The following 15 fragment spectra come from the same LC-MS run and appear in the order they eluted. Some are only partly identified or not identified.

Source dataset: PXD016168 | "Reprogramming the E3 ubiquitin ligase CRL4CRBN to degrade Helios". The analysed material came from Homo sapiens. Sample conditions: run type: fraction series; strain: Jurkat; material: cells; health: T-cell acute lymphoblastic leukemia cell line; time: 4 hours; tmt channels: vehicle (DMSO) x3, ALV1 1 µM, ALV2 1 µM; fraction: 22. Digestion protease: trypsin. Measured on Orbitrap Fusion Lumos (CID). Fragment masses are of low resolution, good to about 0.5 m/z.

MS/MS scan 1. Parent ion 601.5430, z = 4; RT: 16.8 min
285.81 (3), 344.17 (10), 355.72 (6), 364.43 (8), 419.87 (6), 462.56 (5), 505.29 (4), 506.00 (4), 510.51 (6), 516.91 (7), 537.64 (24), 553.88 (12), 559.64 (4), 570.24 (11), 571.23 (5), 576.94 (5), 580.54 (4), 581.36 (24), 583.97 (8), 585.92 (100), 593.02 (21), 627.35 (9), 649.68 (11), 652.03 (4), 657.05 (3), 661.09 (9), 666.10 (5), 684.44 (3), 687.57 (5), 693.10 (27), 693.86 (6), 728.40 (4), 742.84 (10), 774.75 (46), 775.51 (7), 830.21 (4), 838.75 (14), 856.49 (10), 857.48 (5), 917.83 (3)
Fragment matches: y9(2+) = 537.64 | y11(2+) = 649.68 | y12(2+) = 693.10 | y13(2+) = 774.75 | y14(2+) = 838.75 | y15(3+) = 593.02 | b1 = 344.17 | b3 = 570.24 | b4 = 627.35 | b5 = 728.40 | b6 = 856.49 | b10(2+) = 666.10 | b8(2+) or y14-17(3+) = 553.88 | b3 M+1 = 571.23 | b6 M+1 = 857.48
Likeliest peptide: [+229.1629]-NPEGTQYSSHPQM[+15.9949]AAMRPR - 65% / [+229.1629]-NPEGTQYSSHPQMAAM[+15.9949]RPR - 30%
Protein: Thymocyte selection-associated high mobility group box protein TOX (TOX, O94900)
Precursor neutral mass: 2402.143 Da

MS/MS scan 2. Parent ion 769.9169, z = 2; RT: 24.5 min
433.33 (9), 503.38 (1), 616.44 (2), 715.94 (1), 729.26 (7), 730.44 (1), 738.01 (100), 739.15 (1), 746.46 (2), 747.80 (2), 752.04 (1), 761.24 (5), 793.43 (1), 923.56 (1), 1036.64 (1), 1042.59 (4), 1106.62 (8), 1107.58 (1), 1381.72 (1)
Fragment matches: y2 = 433.33 | b3 = 503.38 | b4 = 616.44 | b8 = 1106.62 | p-18(2+) = 761.24
Likeliest peptide: [+229.1629]-TTALNNM[+15.9949]DGK[+229.1629] - 90%
Theoretical neutral mass: 1537.8176 Da
Protein: Lysine-specific demethylase RSBN1L (RSBN1L, Q6PCB5)
Precursor neutral mass: 1537.819 Da

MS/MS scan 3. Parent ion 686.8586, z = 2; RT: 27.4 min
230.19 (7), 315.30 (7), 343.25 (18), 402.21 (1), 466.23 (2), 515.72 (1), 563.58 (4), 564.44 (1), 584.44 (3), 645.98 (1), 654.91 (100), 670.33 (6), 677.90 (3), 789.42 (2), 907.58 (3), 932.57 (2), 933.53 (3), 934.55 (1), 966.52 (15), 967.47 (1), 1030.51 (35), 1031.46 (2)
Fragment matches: y4 = 466.23 | y7 = 789.42 | y9 = 933.53 | y10 = 1030.51 | b1 = 343.25 | b4 = 584.44 | b7 = 907.58 | a1 = 315.30 | a8 = 966.52 | p-18(2+) = 677.90 | y9 M+1 = 934.55 | y10 M+1 = 1031.46
Likeliest peptide: [+229.1629]-IPGSPPESM[+15.9949]GR - 90%
Theoretical neutral mass: 1371.7019 Da
Protein: Rab GDP dissociation inhibitor beta (GDI2, P50395)
Precursor neutral mass: 1371.703 Da

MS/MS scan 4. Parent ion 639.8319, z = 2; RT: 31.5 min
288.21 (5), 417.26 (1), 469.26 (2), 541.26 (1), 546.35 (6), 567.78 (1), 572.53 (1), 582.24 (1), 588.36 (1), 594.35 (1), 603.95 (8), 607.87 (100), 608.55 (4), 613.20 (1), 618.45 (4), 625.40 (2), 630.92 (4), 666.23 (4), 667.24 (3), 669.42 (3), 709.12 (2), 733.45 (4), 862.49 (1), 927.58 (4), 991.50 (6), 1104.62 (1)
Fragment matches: y2 = 288.21 | y3 = 417.26 | y4 = 546.35 | b3 = 618.45 | b4 = 733.45 | b5 = 862.49 | b6 = 991.50 | b7 = 1104.62 | p-18(2+) = 630.92
Likeliest peptide: [+229.1629]-LQM[+15.9949]DEELR - 90%
Theoretical neutral mass: 1277.6488 Da
Protein: Genetic suppressor element 1 (GSE1, Q14687)
Precursor neutral mass: 1277.649 Da

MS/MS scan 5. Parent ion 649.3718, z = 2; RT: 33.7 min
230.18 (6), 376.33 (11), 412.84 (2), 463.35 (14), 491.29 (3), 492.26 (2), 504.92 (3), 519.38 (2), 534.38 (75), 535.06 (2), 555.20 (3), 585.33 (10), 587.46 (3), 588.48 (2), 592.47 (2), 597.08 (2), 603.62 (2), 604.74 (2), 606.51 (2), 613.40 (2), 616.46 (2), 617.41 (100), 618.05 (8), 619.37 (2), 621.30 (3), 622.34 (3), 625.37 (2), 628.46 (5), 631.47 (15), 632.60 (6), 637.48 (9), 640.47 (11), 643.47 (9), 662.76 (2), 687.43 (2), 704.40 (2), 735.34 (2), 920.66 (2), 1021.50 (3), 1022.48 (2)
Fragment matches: y1 = 376.33 | b3 = 519.38 | b5 = 704.40 | b5-17 = 687.43 | a3 = 491.29 | a4 = 619.37 | p-18(2+) = 640.47
Likeliest peptide: [+229.1629]-AAFQGAM[+15.9949]K[+229.1629] - 90%
Theoretical neutral mass: 1296.7266 Da
Protein: Retinoic acid-induced protein 1 (RAI1, Q7Z5J4)
Precursor neutral mass: 1296.729 Da

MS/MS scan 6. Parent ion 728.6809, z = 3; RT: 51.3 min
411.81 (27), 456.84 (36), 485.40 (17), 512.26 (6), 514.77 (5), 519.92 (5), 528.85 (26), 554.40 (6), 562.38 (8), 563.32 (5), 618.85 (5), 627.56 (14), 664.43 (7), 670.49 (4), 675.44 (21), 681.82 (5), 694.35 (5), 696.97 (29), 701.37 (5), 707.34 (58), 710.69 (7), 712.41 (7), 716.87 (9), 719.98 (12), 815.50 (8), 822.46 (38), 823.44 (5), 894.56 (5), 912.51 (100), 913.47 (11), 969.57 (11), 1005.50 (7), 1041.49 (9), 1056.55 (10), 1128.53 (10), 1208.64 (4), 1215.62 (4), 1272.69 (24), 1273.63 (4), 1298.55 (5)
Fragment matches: y7 = 815.50 | y8 = 912.51 | y8(2+) = 456.84 | y9 = 1041.49 | y10 = 1128.53 | y11 = 1215.62 | y12(2+) = 681.82 | y16(3+) = 618.85 | b3 = 562.38 | b4 = 675.44 | b5 = 822.46 | b5(2+) = 411.81 | b6 = 969.57 | b6(2+) = 485.40 | b7 = 1056.55 | b7(2+) = 528.85 | b9 = 1272.69 | b16(2+) = 1005.50 | y8-18 = 894.56 | b11-18(2+) = 719.98 | b5 M+1 = 823.44 | y8 M+1 = 913.47 | b9 M+1 = 1273.63
Likeliest peptide: [+229.1629]-TC[+57.0215]ALM[+15.9949]FSSEPSTSEVHR - 99%
Theoretical neutral mass: 2183.0190 Da
Protein: Isoform 3 of Tyrosine-protein kinase Fer (FER, P16591-3)
Precursor neutral mass: 2183.021 Da

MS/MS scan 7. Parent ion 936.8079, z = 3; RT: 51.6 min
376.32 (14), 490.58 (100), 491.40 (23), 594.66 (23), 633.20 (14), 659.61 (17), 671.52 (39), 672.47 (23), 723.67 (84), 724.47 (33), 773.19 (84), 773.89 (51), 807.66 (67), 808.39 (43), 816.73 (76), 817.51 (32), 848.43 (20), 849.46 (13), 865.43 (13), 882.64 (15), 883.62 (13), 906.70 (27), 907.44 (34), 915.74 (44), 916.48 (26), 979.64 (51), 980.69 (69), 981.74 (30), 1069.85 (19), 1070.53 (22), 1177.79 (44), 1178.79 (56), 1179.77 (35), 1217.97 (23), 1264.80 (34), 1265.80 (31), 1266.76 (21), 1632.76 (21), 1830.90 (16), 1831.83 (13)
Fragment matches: y1 = 376.32 | y4 = 671.52 | y6 = 882.64 | y7 = 979.64 | y7(2+) = 490.58 | y9 = 1177.79 | y10 = 1264.80 | y10(2+) = 633.20 | b6 = 848.43 | b9(2+) = 594.66 | b11(2+) = 723.67 | b12(2+) = 773.19 | b13(2+) = 816.73 | b15(2+) = 915.74 | b18(2+) = 1069.85 | b13-18(2+) = 807.66 | b15-18(2+) = 906.70 | b6 M+1 = 849.46 | y10 M+1 = 1265.80
Likeliest peptide: [+229.1629]-SNSQSDSHDEEVSPTPPNPVVK[+229.1629] - 90%
Theoretical neutral mass: 2807.3979 Da
Protein: cAMP-dependent protein kinase type I-beta regulatory subunit (PRKAR1B, P31321)
Precursor neutral mass: 2807.402 Da

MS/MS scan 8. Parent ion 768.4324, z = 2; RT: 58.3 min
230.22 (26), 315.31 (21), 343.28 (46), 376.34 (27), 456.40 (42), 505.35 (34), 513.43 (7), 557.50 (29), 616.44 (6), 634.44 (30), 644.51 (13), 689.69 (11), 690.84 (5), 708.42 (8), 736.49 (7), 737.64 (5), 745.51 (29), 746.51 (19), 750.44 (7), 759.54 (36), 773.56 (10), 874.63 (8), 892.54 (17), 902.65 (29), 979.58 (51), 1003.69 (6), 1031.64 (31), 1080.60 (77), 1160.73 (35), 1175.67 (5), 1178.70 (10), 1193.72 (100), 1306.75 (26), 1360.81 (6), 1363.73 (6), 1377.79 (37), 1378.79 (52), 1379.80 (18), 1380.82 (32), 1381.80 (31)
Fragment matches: y1 = 376.34 | y2 = 505.35 | y3 = 634.44 | y5 = 892.54 | y6 = 979.58 | y7 = 1080.60 | y8 = 1193.72 | b1 = 343.28 | b2 = 456.40 | b3 = 557.50 | b4 = 644.51 | b5 = 773.56 | b6 = 902.65 | b7 = 1031.64 | b8 = 1160.73 | y3-18 = 616.44 | y8-18 = 1175.67 | a1 = 315.31 | a6 = 874.63 | a7 = 1003.69 | y4-18 or a5 = 745.51 | p-18(2+) = 759.54
Likeliest peptide: [+229.1629]-ILTSEEEEK[+229.1629] - 99%
Theoretical neutral mass: 1534.8496 Da
Protein: tRNA N(3)-cytidine methyltransferase METTL6 (METTL6, Q8TCB7)
Precursor neutral mass: 1534.850 Da

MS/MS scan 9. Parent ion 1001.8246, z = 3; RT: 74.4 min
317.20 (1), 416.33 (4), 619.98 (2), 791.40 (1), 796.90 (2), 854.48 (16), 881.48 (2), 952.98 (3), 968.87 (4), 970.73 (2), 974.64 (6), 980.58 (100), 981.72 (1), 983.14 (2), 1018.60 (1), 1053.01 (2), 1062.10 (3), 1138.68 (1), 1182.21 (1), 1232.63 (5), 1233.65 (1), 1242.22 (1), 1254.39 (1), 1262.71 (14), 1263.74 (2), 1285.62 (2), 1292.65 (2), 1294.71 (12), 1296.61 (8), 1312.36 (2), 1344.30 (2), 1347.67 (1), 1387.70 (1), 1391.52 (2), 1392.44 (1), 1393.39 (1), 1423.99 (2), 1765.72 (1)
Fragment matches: y9 = 881.48 | y13 = 1296.61 | y25(2+) = 1294.71 | b2 = 416.33 | b14(2+) = 854.48
Likeliest peptide: [+229.1629]-SVPQSGPTVRPQEDAWASPGAYGM[+15.9949]GGR - 90%
Theoretical neutral mass: 3002.4508 Da
Protein: BAG family molecular chaperone regulator 4 (BAG4, O95429)
Precursor neutral mass: 3002.452 Da

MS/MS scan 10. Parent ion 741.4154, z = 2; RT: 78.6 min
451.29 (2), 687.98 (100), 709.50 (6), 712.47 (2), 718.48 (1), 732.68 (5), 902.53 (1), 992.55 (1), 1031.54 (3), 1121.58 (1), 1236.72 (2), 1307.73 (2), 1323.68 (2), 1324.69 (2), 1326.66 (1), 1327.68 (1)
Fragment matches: p-18(2+) = 732.68
Likeliest peptide: [+42.0106]-MLYQTINSLK[+229.1629] - 60% / other - 40%
Precursor neutral mass: 1480.816 Da

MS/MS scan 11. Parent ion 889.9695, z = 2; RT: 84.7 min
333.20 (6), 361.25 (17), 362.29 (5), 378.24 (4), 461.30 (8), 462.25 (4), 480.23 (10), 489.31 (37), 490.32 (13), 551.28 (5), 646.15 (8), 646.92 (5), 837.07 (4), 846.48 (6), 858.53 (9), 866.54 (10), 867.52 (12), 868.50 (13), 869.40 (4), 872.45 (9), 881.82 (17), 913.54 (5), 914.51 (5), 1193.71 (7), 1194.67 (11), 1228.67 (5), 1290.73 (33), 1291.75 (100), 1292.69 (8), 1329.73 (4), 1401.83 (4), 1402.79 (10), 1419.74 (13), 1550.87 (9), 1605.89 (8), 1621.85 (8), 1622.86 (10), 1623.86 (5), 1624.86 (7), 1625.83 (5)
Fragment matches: y7 = 866.54 | y10 = 1193.71 | y11 = 1290.73 | y11(2+) = 646.15 | b1 = 361.25 | b2 = 489.31 | b6 = 913.54 | y12-17 = 1401.83 | a1 = 333.20 | a2 = 461.30 | p-17(2+) = 881.82 | b1 M+1 = 362.29 | b2 M+1 = 490.32
Likeliest peptide: [+229.1629]-MQPPTESQVTYLR - 90%
Theoretical neutral mass: 1777.9236 Da
Protein: Probable ATP-dependent RNA helicase DHX37 (DHX37, Q8IY37)
Precursor neutral mass: 1777.924 Da

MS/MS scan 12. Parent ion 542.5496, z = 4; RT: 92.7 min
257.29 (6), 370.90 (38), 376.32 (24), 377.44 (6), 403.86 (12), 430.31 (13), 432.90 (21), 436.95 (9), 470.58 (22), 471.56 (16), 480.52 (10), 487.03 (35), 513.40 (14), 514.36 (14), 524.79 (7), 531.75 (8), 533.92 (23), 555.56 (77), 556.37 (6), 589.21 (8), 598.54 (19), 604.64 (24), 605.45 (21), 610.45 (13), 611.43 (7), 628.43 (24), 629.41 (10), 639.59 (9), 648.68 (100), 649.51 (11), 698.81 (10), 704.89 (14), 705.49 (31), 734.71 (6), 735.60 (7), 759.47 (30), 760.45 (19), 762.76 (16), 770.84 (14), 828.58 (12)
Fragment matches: y1 = 376.32 | y2 = 513.40 | y2(2+) = 257.29 | y6(2+) = 487.03 | y7(2+) = 555.56 | y7(3+) = 370.90 | y8(3+) = 403.86 | y9(2+) = 648.68 | y9(3+) = 432.90 | y10(2+) = 704.89 | y10(3+) = 470.58 | b2 = 430.31 | b4 = 628.43 | b5 = 759.47 | b7(2+) = 480.52 | b9(2+) = 598.54 | b12(2+) = 762.76 | b4-18 = 610.45 | y1 M+1 = 377.44 | b4 M+1 = 629.41 | b5 M+1 = 760.45
Likeliest peptide: [+229.1629]-SIPTMLSVHAEQMHK[+229.1629] - 99%
Theoretical neutral mass: 2166.1695 Da
Protein: Mediator of RNA polymerase II transcription subunit 24 (MED24, O75448)
Precursor neutral mass: 2166.169 Da

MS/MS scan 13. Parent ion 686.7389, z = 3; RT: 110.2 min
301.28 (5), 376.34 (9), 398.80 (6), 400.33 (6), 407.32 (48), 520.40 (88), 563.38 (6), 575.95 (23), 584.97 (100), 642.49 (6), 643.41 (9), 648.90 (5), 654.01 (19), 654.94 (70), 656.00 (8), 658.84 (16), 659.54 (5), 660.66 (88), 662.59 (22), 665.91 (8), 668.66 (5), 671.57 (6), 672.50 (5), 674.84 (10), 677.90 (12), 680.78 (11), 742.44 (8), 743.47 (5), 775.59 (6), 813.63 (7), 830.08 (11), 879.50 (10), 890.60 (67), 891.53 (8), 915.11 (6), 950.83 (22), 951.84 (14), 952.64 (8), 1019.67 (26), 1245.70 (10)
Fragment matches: y1 = 376.34 | y5 = 813.63 | y5(2+) = 407.32 | y7(2+) = 520.40 | y8(2+) = 584.97 | y9(2+) = 642.49 | y12(2+) = 830.08 | y13(2+) = 879.50 | b1 = 301.28 | b2 = 400.33 | b3 = 563.38 | b4 = 662.59 | b5 = 775.59 | b6 = 890.60 | b7 = 1019.67 | b9 = 1245.70 | y8-18(2+) = 575.95 | p-18(3+) = 680.78 | b6 M+1 = 891.53
Likeliest peptide: [+229.1629]-AVYVLDEPEPAIRK[+229.1629] - 99%
Theoretical neutral mass: 2057.1927 Da
Protein: Bromo adjacent homology domain-containing 1 protein (BAHD1, Q8TBE0)
Precursor neutral mass: 2057.195 Da

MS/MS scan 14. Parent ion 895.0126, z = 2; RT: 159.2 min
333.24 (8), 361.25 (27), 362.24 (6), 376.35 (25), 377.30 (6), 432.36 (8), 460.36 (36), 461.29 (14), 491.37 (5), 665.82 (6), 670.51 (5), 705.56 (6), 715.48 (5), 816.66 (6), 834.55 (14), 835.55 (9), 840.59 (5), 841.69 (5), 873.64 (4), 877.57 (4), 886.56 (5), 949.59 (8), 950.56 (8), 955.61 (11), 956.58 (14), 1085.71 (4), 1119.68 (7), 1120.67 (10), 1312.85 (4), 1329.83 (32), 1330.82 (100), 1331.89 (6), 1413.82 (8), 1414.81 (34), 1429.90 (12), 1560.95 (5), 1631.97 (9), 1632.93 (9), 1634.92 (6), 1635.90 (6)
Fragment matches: y1 = 376.35 | y2 = 491.37 | y4 = 705.56 | y5 = 834.55 | y6 = 949.59 | y8 = 1119.68 | y10 = 1329.83 | b1 = 361.25 | b2 = 460.36 | b4 = 670.51 | b6 = 840.59 | b7 = 955.61 | b11 = 1413.82 | y5-18 = 816.66 | y10-17 = 1312.85 | a1 = 333.24 | a2 = 432.36 | b1 M+1 = 362.24 | y1 M+1 = 377.30 | b2 M+1 = 461.29 | y5 M+1 = 835.55
Likeliest peptide: [+229.1629]-MVPLGIDETIDK[+229.1629] - 99%
Theoretical neutral mass: 1788.0109 Da
Protein: Bromodomain-containing protein 1 (BRD1, O95696)
Precursor neutral mass: 1788.011 Da

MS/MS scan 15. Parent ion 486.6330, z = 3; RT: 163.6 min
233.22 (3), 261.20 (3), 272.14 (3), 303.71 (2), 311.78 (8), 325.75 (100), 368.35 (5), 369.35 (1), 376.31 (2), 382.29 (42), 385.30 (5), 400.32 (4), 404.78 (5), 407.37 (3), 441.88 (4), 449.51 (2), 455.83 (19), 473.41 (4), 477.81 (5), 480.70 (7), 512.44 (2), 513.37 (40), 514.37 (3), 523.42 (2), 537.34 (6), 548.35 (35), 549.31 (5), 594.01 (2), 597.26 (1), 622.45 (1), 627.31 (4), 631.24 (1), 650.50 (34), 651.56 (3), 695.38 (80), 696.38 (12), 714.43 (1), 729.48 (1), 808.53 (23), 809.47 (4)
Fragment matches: y2 = 272.14 | y3 = 385.30 | y4 = 548.35 | y5 = 695.38 | y6 = 808.53 | y6(2+) = 404.78 | y7(2+) = 473.41 | b2 = 400.32 | b3 = 513.37 | b4 = 650.50 | b4(2+) = 325.75 | b6(2+) = 455.83 | b7(2+) = 537.34 | b8(2+) = 594.01 | y3-17 = 368.35 | b5(2+) or b2-18 = 382.29 | y3-17 M+1 = 369.35 | b3 M+1 = 514.37 | y4 M+1 = 549.31 | b4 M+1 = 651.56 | y5 M+1 = 696.38 | y6 M+1 = 809.47
Likeliest peptide: [+229.1629]-GLLHIFYIPR - 99%
Theoretical neutral mass: 1456.8757 Da
Protein: Lymphocyte antigen 96 (LY96, Q9Y6Y9)
Precursor neutral mass: 1456.877 Da